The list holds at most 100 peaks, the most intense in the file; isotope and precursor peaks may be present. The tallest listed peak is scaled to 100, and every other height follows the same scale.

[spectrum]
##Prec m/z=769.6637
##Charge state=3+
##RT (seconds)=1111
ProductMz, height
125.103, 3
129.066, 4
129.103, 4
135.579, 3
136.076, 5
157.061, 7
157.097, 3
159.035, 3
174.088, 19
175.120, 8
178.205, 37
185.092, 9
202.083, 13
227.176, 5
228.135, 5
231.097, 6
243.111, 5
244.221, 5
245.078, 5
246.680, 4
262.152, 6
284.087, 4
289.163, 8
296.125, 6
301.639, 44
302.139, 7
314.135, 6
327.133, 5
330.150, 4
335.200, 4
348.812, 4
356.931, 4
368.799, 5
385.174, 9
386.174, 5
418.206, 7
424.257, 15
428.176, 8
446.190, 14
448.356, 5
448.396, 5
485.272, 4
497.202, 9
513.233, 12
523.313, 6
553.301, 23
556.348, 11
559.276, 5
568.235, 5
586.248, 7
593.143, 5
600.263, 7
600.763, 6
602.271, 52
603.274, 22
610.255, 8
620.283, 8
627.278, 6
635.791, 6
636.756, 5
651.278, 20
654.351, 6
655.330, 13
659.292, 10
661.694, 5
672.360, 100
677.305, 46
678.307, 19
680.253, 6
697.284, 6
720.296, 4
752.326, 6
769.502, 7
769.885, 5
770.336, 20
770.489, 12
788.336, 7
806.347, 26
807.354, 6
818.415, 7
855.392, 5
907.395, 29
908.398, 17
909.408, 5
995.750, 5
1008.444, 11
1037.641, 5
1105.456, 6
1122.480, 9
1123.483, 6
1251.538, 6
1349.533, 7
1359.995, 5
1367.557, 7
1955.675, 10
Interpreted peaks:
- 157.097: internal SP-CO
- 174.088: a2
- 175.120: y1
- 185.092: internal SP
- 202.083: b2
- 228.135: internal NL
- 231.097: internal TE
- 243.111: internal QN
- 245.078: internal DE
- 289.163: y2
- 296.125: internal PSE-H2O
- 301.639: y4-H2O++
- 302.139: y4-H2O++ M+1
- 314.135: internal PSE
- 330.150: y5-H2O++
- 385.174: internal PSEA
- 386.174: internal PSEA M+1
- 418.206: y3
- 446.190: internal ENTT
- 497.202: b5-H2O
- 513.233: internal PSEAQ
- 568.235: b6-H2O
- 586.248: b6
- 602.271: y4-H2O
- 603.274: y4-H2O M+1
- 620.283: y4
- 627.278: internal PSEAQN
- 659.292: y5-H2O
- 677.305: y5
- 678.307: y5 M+1
- 697.284: b7-NH3
- 788.336: y6-H2O
- 806.347: y6
- 807.354: y6 M+1
- 907.395: y7
- 908.398: y7 M+1
- 909.408: y7 M+2
- 1008.444: y8
- 1105.456: y9-NH3
- 1122.480: y9
- 1123.483: y9 M+1
- 1251.538: y10
- 1349.533: y11-NH3
Rank 1: NSPSEAQNLDENTTEGW[Oxidation]ENR [0.90]
Mods: oxidation on W17
Calculated mass: 2305.9683 Da
Error: +0.4 ppm
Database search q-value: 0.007
Protein: Histone-lysine N-methyltransferase SETD5 (SETD5, Q9C0A6)
Taxon: Homo sapiens
Residues whose order the peaks leave open: N1-S2, P3-A6, Q7-D10

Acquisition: Organism of origin: Homo sapiens. The study asks how SETD5 drives stemness of colorectal cancer cells and whether it mediates OGT-catalyzed O-GlcNAcylation of RNA polymerase II. For mass spectrometry, Flag-tagged SETD5 was expressed in HEK293T cells together with OGT under OGA inhibitor (Thiamet-G) treatment, immunoprecipitated, and gel-digested to map its O-GlcNAcylation sites. Anti-FLAG immunoprecipitation of SETD5, SDS-PAGE band excision, in-gel tryptic digestion; nanoLC C18 on an Orbitrap Fusion Lumos with HCD and oxonium-ion-triggered EThcD, data-dependent acquisition. The digest was prepared with trypsin. Peptides were fragmented with HCD and the spectra were recorded on Orbitrap Fusion Lumos.